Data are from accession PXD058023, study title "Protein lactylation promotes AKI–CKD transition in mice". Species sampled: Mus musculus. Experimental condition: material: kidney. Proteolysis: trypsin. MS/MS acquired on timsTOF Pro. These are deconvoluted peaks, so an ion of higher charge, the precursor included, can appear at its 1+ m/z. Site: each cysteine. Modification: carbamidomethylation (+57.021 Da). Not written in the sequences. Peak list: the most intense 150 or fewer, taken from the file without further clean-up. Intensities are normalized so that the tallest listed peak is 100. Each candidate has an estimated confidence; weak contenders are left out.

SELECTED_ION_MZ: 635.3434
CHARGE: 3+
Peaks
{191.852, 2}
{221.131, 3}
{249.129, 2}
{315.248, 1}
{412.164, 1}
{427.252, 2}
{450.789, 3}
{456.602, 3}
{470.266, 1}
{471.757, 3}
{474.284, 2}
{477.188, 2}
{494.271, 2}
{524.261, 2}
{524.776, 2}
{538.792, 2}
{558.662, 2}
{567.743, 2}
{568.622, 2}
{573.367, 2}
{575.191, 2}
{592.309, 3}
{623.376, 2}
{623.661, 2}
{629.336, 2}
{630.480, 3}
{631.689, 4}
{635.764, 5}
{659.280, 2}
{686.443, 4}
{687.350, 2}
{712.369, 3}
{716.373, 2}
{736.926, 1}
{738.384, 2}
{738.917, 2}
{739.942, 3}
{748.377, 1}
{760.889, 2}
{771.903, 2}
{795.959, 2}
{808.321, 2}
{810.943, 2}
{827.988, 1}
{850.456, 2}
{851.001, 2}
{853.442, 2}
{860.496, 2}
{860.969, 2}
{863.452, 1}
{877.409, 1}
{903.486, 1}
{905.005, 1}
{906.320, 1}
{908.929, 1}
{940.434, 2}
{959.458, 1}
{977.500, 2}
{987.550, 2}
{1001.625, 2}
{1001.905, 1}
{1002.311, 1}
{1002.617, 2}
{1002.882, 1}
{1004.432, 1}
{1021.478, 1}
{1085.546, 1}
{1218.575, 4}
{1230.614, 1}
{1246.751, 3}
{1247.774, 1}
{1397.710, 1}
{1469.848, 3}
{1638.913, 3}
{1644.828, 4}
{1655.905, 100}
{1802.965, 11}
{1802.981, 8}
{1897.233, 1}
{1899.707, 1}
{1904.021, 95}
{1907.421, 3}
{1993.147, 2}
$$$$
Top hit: TFGESHPFTK[hydroxyisobutyryl]LVVDLK - highly likely
Calculated mass: 1903.0091 Da
Mass error: -0.4 ppm
Bond coverage: 10 of 15
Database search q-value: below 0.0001
From protein: Leukotriene A-4 hydrolase (Lta4h, P24527)
Protein's organism: Mus musculus
Measured neutral mass: 1903.008 Da
Assigned peaks: a2 at 221.131, int. LVVD at 427.252, y7(2+) at 450.789, y4 at 474.284, y5 at 573.367, y10(2+) at 623.376, parent-18(3+) at 629.336, b6 at 659.280, y6 at 686.443, y8 at 1001.625, b9 at 1004.432, b10 at 1218.575, y12 at 1469.848, b14 at 1644.828, y14 at 1655.905, y15 at 1802.965, parent at 1904.021